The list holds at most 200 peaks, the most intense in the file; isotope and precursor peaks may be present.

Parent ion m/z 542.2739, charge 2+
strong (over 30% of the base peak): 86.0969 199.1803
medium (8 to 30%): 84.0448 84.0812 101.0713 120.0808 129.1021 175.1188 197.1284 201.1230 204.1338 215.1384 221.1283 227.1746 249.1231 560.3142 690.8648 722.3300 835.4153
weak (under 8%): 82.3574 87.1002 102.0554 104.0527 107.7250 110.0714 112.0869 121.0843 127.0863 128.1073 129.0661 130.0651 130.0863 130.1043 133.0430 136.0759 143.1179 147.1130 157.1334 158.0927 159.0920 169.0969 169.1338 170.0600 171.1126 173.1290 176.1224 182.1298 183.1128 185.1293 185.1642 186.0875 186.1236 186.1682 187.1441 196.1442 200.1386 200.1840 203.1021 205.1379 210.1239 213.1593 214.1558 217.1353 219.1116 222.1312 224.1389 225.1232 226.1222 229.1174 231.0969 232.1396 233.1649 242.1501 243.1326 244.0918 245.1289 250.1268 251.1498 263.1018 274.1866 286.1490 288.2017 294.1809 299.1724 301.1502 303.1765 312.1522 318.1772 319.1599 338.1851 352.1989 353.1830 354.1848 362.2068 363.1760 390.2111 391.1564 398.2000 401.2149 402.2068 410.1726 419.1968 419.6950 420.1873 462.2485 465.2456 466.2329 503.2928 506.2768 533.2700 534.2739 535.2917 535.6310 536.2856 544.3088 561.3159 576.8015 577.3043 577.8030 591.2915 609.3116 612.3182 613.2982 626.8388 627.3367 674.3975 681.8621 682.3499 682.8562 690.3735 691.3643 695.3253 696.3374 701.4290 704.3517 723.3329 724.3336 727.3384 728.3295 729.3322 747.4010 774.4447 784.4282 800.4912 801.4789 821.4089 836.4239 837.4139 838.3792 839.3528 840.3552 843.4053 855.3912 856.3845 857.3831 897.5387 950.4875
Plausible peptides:
- TFIMEVMGR | strong
Mods: none | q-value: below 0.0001 | Measured neutral mass: 1082.533 Da | Order not shown by the fragments: T1-F2
Fragment assignments: 84.0448 Imm-E-H2O, 86.0969 Imm-L/I, 87.1002 Imm-L/I 13C, 102.0554 Imm-E, 104.0527 Imm-M, 112.0869 Imm-R-NH3, 120.0808 Imm-F, 121.0843 Imm-F 13C, 158.0927 y1-NH3, 175.1188 y1, 176.1224 y1 13C, 221.1283 a2, 222.1312 a2 13C, 232.1396 y2, 249.1231 b2, 250.1268 b2 13C, 362.2068 b3, 363.1760 y3, 462.2485 y4, 591.2915 y5, 722.3300 y6, 723.3329 y6 13C, 835.4153 y7, 836.4239 y7 13C

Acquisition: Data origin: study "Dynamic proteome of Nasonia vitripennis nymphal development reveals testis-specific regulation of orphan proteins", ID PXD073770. Sample species: Nasonia vitripennis. For digestion, trypsin was used. The mass spectrometer used for acquisition was Q Exactive HF.